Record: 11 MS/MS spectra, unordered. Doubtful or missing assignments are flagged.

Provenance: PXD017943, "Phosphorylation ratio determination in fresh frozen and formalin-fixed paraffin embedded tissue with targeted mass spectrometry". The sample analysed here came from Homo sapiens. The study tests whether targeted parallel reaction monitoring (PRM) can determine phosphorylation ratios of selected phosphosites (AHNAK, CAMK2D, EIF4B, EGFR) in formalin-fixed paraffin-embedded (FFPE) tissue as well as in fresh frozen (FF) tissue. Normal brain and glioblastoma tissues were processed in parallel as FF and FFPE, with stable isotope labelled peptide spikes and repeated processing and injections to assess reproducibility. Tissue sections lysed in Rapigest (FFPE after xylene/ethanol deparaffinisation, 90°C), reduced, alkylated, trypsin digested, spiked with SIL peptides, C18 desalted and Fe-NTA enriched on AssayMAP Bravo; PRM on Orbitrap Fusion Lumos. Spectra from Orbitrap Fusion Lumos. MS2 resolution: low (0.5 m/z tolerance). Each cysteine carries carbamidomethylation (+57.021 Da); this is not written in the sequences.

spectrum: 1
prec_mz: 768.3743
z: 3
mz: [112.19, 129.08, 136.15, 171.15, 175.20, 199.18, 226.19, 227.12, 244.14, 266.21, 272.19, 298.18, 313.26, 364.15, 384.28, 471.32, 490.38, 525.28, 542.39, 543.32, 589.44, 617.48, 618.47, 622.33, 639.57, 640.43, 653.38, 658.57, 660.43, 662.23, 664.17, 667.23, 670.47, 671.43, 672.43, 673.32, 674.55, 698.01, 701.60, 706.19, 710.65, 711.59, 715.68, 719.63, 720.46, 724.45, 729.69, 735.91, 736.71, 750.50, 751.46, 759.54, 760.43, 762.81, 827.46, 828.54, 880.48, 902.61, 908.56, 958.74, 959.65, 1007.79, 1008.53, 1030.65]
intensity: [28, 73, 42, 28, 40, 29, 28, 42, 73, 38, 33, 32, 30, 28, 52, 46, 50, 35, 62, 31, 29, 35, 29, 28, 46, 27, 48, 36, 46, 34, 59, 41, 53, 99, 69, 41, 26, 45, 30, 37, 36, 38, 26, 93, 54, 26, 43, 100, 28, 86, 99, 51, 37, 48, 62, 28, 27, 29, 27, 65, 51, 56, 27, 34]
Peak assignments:
y1	175.20
y6	658.57
y8	902.61
y9	1030.65
y12(2+)	664.17
y17(2+)	908.56
y19(2+)	1007.79
b14(2+)	701.60
b2-H2O	171.15
p-H3PO4(3+)	735.91
Rank 1: TSTPTGHGAS(+79.97)PAKQDELVISAR
Reliability: fairly confident
Molecular formula: C93H156N29O37P
Theoretical neutral mass: 2302.0955 Da
Intensity explained: 15%
Neutral mass: 2302.101 Da

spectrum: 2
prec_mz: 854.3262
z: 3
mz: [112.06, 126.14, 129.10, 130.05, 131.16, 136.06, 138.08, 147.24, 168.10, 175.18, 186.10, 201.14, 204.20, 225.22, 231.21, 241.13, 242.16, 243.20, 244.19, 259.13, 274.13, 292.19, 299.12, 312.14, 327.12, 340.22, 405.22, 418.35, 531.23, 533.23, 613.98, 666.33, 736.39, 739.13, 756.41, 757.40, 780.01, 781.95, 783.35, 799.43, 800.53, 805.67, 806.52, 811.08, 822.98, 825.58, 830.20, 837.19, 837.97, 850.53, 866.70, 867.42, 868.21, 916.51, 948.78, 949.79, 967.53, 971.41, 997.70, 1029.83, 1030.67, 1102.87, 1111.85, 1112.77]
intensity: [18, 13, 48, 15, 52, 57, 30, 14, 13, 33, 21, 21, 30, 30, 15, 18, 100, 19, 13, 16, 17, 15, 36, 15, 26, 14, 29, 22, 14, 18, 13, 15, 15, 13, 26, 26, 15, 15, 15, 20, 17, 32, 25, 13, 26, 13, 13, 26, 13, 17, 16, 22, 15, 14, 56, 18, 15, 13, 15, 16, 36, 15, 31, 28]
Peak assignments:
y1	175.18
y3	418.35
y4	533.23
y6	799.43
y16(2+)	997.70
b2	242.16
b3	405.22
y12-H3PO4(2+)	736.39
y13-H3PO4(2+)	780.01
y16-H3PO4(2+)	948.78
y18-H3PO4(2+)	1111.85
b2-NH3	225.22
Y immonium	136.06
Rank 1: LQYYYSSSEDEDS(+79.97)DHEDKDR
Reliability: fairly confident
Alternative assignments: LQYYYSSS(+79.97)EDEDSDHEDKDR, doubtful
Molecular formula: C103H146N27O48P
Theoretical neutral mass: 2559.9551 Da
Intensity explained: 30%
Neutral mass: 2559.957 Da

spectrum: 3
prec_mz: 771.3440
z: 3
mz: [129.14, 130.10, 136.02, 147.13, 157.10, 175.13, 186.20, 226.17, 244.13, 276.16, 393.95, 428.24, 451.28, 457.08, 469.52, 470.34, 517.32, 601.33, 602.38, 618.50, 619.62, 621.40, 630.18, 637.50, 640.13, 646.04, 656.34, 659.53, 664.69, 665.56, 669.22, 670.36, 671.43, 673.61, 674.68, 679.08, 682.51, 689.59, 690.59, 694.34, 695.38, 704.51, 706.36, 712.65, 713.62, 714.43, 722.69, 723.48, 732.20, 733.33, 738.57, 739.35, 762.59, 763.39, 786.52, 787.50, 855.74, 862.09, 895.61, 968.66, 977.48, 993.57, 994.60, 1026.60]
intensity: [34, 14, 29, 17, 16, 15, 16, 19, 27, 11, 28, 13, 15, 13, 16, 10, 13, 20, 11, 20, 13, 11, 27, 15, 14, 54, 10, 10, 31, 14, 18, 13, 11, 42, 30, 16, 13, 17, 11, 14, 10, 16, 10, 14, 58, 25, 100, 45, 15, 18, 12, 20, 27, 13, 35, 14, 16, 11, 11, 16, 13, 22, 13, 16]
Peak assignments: none made
Rank 1: unassigned
Neutral mass: 2311.010 Da

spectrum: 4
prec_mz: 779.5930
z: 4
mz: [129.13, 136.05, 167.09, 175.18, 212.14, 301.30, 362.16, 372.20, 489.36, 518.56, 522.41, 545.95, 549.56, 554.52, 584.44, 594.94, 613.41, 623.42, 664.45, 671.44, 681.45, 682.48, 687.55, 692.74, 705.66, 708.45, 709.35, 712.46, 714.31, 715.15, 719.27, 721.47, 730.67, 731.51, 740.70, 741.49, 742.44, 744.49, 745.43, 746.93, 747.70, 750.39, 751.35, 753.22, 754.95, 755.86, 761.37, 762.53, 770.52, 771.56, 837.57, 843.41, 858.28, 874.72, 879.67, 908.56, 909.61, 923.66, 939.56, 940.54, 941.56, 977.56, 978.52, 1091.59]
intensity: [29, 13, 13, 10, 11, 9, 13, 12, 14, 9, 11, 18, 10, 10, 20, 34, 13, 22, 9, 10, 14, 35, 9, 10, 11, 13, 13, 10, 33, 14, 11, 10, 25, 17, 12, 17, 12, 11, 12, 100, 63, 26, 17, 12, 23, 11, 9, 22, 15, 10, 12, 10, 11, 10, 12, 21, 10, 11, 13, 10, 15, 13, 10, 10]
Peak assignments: none made
Rank 1: no peptide assigned
Neutral mass: 3114.343 Da

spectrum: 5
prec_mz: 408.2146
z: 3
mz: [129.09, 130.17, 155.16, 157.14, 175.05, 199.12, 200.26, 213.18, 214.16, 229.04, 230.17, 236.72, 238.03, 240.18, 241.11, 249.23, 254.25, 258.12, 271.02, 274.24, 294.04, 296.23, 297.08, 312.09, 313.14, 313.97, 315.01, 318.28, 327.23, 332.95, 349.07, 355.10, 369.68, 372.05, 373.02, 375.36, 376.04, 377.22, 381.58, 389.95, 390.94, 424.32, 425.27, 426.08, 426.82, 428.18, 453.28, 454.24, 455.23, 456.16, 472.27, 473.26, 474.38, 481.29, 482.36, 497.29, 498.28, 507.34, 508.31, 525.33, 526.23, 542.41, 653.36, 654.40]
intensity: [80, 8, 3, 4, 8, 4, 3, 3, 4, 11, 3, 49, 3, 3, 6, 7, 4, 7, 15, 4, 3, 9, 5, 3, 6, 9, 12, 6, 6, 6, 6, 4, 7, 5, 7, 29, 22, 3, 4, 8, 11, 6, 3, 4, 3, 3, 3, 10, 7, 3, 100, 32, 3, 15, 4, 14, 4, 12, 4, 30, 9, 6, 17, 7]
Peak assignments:
y1	175.05
y2	274.24
y3	375.36
y4	472.27
y4(2+)	236.72
b2	258.12
b3	355.10
y4-H2O	454.24
b6-H3PO4	653.36
a1	129.09
y4 13C	473.26
b6-H3PO4 13C	654.40
Rank 1: RTPS(+79.97)TKPTVR
Reliability: tentative
Alternative assignments: RTPST(+79.97)KPTVR, doubtful
Neutral mass: 1221.622 Da

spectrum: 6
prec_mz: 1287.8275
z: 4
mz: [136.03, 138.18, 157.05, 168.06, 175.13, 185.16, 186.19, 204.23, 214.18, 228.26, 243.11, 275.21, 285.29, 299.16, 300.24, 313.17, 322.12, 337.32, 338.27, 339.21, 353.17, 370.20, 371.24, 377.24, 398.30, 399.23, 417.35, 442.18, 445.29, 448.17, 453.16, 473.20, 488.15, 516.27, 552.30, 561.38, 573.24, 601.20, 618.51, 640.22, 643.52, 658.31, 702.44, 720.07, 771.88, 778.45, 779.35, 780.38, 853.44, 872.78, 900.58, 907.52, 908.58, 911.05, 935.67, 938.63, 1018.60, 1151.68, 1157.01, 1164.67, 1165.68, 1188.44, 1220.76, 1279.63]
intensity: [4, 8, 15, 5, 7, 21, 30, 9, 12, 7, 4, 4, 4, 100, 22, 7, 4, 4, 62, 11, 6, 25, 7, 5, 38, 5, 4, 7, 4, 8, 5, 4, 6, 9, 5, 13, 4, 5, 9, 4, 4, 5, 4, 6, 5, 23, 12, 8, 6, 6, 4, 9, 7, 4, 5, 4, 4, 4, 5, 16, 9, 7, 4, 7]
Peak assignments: none made
Rank 1: unidentified
Neutral mass: 5147.281 Da

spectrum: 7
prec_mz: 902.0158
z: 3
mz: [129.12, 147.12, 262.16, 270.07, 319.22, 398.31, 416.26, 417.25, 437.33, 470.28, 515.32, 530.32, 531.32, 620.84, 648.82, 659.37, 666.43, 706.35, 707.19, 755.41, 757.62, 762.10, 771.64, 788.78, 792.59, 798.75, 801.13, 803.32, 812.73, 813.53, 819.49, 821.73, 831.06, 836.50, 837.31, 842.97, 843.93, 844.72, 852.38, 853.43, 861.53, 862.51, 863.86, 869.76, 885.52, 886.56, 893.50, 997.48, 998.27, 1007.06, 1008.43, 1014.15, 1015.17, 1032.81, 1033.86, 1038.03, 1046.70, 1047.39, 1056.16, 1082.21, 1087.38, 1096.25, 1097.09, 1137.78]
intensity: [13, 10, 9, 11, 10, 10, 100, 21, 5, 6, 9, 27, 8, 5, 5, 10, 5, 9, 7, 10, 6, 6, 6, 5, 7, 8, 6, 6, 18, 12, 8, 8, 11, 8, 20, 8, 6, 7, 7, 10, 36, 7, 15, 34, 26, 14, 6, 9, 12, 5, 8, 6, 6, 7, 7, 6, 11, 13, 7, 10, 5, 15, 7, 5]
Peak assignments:
y1	147.12
y2	262.16
y3	319.22
y4	416.26
y5	515.32
y9	885.52
b4	530.32
b5	659.37
b12(2+)	755.41
b22(3+)	853.43
b8-NH3	997.48
b11-H3PO4(2+)	648.82
b12-H3PO4(2+)	706.35
b18-H3PO4(2+)	1046.70
b19-H3PO4(2+)	1096.25
a1 or y1-H2O	129.12
y4-H2O or b3-NH3	398.31
b14-H3PO4(2+) or y16-H3PO4(2+)	861.53
p-H3PO4(3+)	869.76
y4 13C	417.25
b4 13C	531.32
y9 13C	886.56
Rank 1: REEDEPEERS(+79.97)GDET(+79.97)PGSEVPGDK
Reliability: fairly confident
Molecular formula: C101H160N30O53P2
Theoretical neutral mass: 2703.0222 Da
Intensity explained: 55%
Neutral mass: 2703.026 Da

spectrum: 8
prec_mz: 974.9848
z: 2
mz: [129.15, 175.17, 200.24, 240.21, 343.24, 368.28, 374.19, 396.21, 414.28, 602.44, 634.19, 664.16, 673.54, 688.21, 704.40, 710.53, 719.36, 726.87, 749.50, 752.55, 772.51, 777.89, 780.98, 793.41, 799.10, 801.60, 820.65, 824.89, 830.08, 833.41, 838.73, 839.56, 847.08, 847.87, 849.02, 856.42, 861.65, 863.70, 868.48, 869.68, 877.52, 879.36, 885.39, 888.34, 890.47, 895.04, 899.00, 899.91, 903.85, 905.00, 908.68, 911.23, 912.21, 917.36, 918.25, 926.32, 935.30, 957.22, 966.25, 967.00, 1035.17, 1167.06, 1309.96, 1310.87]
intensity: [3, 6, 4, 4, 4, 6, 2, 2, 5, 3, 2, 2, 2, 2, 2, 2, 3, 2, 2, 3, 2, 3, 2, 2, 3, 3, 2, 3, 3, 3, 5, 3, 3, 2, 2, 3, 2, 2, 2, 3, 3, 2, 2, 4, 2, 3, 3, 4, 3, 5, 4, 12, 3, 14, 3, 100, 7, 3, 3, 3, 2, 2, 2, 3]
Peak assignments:
y3	374.19
y7	801.60
y13(2+)	704.40
b4	343.24
b5	414.28
b5-H2O	396.21
p-H3PO4(2+)	926.32
Rank 1: SSPAAKPGST(+79.97)PSRPSSAKR
Reliability: doubtful
Alternative assignments: SSPAAKPGS(+79.97)TPSRPSSAKR, doubtful; SSPAAKPGSTPS(+79.97)RPSSAKR, doubtful; SSPAAKPGSTPSRPSS(+79.97)AKR, doubtful
Neutral mass: 1947.955 Da

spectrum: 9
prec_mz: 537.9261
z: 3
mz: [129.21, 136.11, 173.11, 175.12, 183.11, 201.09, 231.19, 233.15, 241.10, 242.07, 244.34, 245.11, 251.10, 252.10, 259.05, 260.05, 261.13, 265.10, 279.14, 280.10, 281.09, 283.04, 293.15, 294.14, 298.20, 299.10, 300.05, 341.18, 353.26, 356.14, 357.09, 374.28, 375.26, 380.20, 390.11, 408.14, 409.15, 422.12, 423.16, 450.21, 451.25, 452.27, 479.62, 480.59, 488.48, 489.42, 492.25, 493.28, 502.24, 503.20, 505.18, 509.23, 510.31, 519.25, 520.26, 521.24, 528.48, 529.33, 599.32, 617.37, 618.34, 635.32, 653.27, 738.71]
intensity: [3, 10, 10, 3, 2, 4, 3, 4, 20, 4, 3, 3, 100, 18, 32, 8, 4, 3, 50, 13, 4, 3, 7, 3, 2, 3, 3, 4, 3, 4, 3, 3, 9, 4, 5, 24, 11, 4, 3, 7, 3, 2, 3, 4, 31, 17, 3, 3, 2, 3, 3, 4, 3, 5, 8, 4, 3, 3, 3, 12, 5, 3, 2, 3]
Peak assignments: none made
Rank 1: no peptide assigned
Neutral mass: 1610.756 Da

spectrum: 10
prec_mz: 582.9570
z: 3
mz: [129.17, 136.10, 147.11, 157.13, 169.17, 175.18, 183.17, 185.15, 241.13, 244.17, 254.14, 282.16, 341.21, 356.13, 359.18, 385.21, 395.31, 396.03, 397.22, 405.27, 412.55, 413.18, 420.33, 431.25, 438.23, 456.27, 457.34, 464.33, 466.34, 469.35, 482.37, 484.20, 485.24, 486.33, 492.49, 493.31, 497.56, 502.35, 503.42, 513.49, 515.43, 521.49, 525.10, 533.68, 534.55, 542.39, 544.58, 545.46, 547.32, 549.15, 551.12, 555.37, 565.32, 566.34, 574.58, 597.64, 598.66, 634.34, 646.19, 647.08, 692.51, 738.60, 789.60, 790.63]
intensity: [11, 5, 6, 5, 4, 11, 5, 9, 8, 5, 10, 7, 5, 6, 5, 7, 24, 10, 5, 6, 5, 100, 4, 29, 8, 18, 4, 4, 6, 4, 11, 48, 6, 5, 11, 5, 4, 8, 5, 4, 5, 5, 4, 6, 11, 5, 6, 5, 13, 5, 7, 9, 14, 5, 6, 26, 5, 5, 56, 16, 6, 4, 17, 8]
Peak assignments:
y1	175.18
y3	385.21
y4	482.37
y6	692.51
y7	789.60
y7(2+)	395.31
y9(2+)	513.49
y11(2+)	597.64
y12(2+)	646.19
b3-H3PO4	244.17
b4-H3PO4	359.18
b5-H3PO4	456.27
y7 13C	790.63
Rank 1: SS(+79.97)SDPPAVHPPLPPLR
Reliability: tentative
Alternative assignments: S(+79.97)SSDPPAVHPPLPPLR, doubtful; SSS(+79.97)DPPAVHPPLPPLR, doubtful
Neutral mass: 1745.849 Da

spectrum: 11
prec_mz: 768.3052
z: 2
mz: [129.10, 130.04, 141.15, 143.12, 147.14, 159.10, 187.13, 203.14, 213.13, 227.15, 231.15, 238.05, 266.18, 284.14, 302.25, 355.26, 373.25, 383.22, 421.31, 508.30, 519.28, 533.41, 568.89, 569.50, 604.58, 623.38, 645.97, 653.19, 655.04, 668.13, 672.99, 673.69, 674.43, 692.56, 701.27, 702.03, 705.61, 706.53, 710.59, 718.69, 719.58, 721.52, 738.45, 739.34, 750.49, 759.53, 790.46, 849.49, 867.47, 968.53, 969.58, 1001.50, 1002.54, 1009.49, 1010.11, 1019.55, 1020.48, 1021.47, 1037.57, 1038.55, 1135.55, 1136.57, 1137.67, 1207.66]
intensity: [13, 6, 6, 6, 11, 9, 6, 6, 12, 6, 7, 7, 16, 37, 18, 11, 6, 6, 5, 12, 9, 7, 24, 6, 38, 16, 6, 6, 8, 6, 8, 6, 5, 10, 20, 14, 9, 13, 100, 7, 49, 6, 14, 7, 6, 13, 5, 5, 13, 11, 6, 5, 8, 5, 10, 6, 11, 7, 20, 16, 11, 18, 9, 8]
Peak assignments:
y1	147.14
y3	421.31
y4	508.30
y5	623.38
y6	738.45
y7	867.47
y8	968.53
y9	1135.55
b2	231.15
b3	302.25
y2-H2O	266.18
y7-H2O	849.49
y9-H3PO4	1037.57
y9-H3PO4(2+)	519.28
y10-H3PO4	1136.57
y11-H3PO4	1207.66
y11-H3PO4(2+)	604.58
y12-H3PO4(2+)	655.04
b2-H2O	213.13
b4-H2O	383.22
a2	203.14
a4	373.25
y2 or b3-H2O	284.14
p-H3PO4(2+)	719.58
p-H2O(2+)	759.53
y6 13C	739.34
y8 13C	969.58
y9-H3PO4 13C	1038.55
y10-H3PO4 13C	1137.67
Rank 1: ETAVS(+79.97)TEDDSHHK
Reliability: fairly confident
Molecular formula: C58H91N18O29P
Theoretical neutral mass: 1534.5937 Da
Intensity explained: 51%
Neutral mass: 1534.596 Da